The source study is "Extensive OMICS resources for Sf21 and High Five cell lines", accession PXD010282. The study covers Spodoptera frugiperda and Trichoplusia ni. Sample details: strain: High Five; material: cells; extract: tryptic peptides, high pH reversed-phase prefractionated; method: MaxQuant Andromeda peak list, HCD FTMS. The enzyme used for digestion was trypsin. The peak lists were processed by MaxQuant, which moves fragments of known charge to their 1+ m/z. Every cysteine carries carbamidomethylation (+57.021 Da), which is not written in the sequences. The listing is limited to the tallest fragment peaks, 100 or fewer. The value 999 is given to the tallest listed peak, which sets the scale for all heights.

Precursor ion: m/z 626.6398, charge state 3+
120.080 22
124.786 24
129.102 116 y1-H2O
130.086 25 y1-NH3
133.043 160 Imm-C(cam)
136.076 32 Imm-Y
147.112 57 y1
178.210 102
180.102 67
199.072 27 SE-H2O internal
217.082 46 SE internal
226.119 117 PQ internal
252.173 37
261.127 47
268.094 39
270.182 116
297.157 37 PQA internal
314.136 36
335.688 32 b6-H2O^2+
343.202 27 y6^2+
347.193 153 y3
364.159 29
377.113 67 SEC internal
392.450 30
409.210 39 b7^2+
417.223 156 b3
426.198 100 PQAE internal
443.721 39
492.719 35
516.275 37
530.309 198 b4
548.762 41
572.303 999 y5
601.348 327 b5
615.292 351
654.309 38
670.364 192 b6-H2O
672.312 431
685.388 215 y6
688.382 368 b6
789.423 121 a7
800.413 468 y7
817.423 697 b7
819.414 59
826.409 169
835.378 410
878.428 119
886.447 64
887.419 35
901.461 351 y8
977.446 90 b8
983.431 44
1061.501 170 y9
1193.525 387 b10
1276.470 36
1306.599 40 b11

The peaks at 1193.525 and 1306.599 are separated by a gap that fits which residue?
They sit 113.074 apart, and that matches leucine or isoleucine (L/I) (residue mass 113.084).

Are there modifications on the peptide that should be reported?
No modification to report.

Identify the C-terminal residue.
Lysine, written K.

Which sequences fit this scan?
RPYLASECTDLPQAEK
Confidence in the match: very strong

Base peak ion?
m/z 572.303 is assigned as y5, that is, the last 5 residues (PQAEK), charge 1+.

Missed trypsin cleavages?
There are none.